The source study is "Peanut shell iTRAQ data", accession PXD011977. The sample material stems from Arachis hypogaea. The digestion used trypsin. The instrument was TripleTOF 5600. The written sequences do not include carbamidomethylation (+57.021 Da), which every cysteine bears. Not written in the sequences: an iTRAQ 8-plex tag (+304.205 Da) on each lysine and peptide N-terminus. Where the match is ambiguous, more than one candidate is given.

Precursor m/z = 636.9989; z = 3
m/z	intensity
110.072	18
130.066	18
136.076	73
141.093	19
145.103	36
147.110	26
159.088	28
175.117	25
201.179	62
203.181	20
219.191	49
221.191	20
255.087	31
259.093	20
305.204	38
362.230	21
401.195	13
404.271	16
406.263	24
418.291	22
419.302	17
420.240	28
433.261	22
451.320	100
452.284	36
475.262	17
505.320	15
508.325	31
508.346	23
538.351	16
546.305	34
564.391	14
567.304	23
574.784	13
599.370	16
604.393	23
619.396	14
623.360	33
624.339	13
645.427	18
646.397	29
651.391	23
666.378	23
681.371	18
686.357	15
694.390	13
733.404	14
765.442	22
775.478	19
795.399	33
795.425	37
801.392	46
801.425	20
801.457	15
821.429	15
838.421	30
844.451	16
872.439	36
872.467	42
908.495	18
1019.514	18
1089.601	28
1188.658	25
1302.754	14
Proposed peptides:
  DFVELYYEAGSGVR	probable, 90%
Calculated mass: 1907.9572 Da | Precursor neutral mass: 1907.975 Da
Fragment assignments: Y immonium = 136.076, y1 = 175.117, b1 = 420.240, y5 = 475.262, y6 = 546.305, b2 = 567.304, b3 = 666.378, b4 = 795.425, y8 = 838.421, b5 = 908.495